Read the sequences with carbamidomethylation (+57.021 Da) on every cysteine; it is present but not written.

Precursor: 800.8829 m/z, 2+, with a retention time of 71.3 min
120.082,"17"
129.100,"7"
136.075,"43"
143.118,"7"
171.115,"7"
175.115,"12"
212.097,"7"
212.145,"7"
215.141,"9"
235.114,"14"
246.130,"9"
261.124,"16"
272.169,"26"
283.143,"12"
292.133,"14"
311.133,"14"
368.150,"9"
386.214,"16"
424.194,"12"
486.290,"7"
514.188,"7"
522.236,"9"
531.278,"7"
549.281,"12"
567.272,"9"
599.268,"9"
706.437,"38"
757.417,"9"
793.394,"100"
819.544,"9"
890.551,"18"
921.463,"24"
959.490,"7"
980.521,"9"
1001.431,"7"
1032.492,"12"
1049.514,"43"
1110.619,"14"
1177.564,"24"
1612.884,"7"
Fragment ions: y2 (272.169) | y3 (386.214) | y4 (549.281) | y6 (793.394) | y7 (921.463) | y8 (1049.514) | y9 (1177.564) | b2 (261.124) | b3 (424.194) | y8-17 (1032.492) | internal PFYN (522.236) | immonium F (120.082) | immonium Y (136.075)
Rank 1: (ac)-AFYQQQPFYNPR
Estimated probability: 99%
Theoretical neutral mass: 1599.7470 Da
Bond coverage: 8 of 11
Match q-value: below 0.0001
Neutral mass: 1599.751 Da
Order taken from the database: A1-F2, P7-F8, P11-R12

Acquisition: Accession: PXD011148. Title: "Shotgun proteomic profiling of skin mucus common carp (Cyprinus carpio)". In terms of species, the sample is from Cyprinus carpio. Mucus solubilized in urea/thiourea/CHAPS lysis buffer, sonicated; 1D SDS-PAGE, silver staining, in-gel trypsin digestion; nano-LC on a 25 cm PepMap C18 column, TripleTOF 5600+ with IDA library runs and SWATH quantification. Proteolytic enzyme: trypsin. Source instrument: TripleTOF 5600.